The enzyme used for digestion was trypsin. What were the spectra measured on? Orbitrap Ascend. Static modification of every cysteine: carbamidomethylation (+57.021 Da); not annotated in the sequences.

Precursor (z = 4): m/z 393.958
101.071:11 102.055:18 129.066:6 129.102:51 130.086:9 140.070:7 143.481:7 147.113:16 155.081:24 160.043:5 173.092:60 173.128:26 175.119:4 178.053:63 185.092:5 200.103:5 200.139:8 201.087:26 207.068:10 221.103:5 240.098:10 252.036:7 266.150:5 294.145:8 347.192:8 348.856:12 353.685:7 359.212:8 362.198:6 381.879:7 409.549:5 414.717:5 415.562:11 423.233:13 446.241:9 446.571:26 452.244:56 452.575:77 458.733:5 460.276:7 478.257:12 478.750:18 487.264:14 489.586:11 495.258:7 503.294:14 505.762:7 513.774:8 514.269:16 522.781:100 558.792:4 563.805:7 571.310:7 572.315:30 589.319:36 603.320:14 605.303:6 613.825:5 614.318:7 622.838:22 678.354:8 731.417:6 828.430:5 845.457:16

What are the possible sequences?
- AEQTVAQNKNRGEK | very strong

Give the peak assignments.
101.07,imm Q
102.06,imm E
129.10,y1-H2O
130.09,y1-NH3
147.11,y1
173.09,a2
200.10,int AQ
201.09,b2
348.86,y9^3
381.88,y10^3
414.72,y7-NH3^2
415.56,y11^3
423.23,y7^2
478.26,y8-H2O^2
478.75,y8-NH3^2
487.26,y8^2
513.77,y9-H2O^2
514.27,y9-NH3^2
522.78,y9^2
563.81,y10-NH3^2
572.32,y10^2
603.32,y5
622.84,y11^2
678.35,y12-NH3^2
731.42,y6
828.43,y7-NH3
845.46,y7

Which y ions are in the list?
y1, y5, y6, y7, y8, y9, y10 and y11.

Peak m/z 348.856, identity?
m/z 348.856 is labelled y9^3, which refers to the last 9 residues (AQNKNRGEK), charge 3+.